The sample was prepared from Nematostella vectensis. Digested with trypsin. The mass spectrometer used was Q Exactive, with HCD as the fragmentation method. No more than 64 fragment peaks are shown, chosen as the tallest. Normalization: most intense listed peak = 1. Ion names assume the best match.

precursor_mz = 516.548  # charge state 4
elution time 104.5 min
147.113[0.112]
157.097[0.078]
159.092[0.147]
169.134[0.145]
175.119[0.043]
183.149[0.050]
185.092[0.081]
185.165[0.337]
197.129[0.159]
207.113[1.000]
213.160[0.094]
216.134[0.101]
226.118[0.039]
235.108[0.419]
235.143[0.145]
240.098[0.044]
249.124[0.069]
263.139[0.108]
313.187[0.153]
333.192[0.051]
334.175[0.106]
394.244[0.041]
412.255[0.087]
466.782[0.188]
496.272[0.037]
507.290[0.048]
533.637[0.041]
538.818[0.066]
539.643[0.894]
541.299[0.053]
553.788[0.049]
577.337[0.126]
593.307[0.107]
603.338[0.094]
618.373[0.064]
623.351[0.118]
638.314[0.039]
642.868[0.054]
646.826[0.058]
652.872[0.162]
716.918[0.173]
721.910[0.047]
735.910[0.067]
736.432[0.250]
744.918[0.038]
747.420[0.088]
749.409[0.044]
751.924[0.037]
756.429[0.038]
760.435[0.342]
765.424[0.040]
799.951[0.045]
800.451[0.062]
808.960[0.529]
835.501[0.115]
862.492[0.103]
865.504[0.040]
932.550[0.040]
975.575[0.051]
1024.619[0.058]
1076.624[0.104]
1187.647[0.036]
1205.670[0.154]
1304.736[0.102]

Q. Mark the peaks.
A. 147.113 [y1 +K], 333.192 [y2 +W], 593.307 [y4 +PY], 749.409 [y5 +R], 862.492 [y6 +L], 975.575 [y7 +L], 1076.624 [y8 +T], 538.818 [y8^2], 1205.670 [y9 +E], 603.338 [y9^2], 1304.736 [y10 +V], 652.872 [y10^2], 716.918 [y11^2 +K], 760.435 [y12^2 +S], 507.290 [y12^3], 808.960 [y13^2 +P], 539.643 [y13^3], 865.504 [y14^2 +L], 577.337 [y14^3], 235.108 [b2 +AY], 334.175 [b3 +V], 1187.647 [y9-H2O], 751.924 [y12-NH3^2], 799.951 [y13-H2O^2], 800.451 [y13-NH3^2], 207.113 [a2], 157.097 [internal-PS-CO], 185.092 [internal-PS], 185.165 [internal-VL-CO], 213.160 [internal-VL], 216.134 [internal-SK], 235.143 [internal-YV-CO], 263.139 [internal-YV], 313.187 [internal-PSK], 412.255 [internal-PSKV], 541.299 [internal-PSKVE], 159.092 [imm. W]

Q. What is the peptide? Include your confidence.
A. AYVLPSKVETLLRPYWK (prob. 0.99)

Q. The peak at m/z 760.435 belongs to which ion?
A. The ion observed at m/z 760.435 is y12^2. It represents the last 12 residues (SKVETLLRPYWK), charge 2+.

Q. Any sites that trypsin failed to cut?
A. Uncut after K7; total 1.

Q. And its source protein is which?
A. Nicotinate phosphoribosyltransferase (NEMVEDRAFT_v1g89511, A7RQ43), residues 466 to 482.